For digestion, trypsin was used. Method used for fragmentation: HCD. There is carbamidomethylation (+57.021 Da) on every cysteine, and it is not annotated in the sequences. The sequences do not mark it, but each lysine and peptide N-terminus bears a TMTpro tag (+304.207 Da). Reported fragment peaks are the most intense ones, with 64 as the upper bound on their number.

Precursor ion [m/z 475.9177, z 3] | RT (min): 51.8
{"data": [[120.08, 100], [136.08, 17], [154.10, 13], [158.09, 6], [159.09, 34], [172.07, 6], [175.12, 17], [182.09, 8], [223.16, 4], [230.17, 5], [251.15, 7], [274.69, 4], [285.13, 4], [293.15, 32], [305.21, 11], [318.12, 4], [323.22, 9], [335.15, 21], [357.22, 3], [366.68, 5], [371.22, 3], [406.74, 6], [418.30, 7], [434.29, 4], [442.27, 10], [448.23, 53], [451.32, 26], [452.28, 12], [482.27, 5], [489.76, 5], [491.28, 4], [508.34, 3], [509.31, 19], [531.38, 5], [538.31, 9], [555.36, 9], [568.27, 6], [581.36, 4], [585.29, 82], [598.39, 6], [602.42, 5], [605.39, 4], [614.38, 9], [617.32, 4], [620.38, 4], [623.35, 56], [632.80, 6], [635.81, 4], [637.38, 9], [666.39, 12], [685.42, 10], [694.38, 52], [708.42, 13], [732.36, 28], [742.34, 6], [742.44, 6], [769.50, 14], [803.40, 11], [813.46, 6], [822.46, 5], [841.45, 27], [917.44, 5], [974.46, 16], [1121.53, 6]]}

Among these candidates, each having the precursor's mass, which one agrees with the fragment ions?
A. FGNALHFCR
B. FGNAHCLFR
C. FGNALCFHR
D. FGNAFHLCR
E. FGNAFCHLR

Answer: D
How many b and y ions does each candidate match? 11 for A, 10 for B, 10 for C, 16 for D and 13 for E.

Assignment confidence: 99%
Assigned peaks: {"y1+": 175.12, "y2+": 335.15, "y3+": 448.23, "y4+": 585.29, "y4++": 293.15, "y5+": 732.36, "y5++": 366.68, "y6+": 803.40, "y7+": 917.44, "y8+": 974.46, "b1+": 452.28, "b2+": 509.31, "b3+": 623.35, "b4+": 694.38, "b5+": 841.45, "b6++": 489.76, "y1-NH3+": 158.09, "y2-NH3+": 318.12, "y4-NH3+": 568.27, "b8-H2O++": 617.32, "a4+": 666.39, "a5+": 813.46, "internal GN": 172.07, "internal HL-CO": 223.16, "internal HL": 251.15, "internal FH": 285.13, "immonium F": 120.08, "intact tag": 305.21}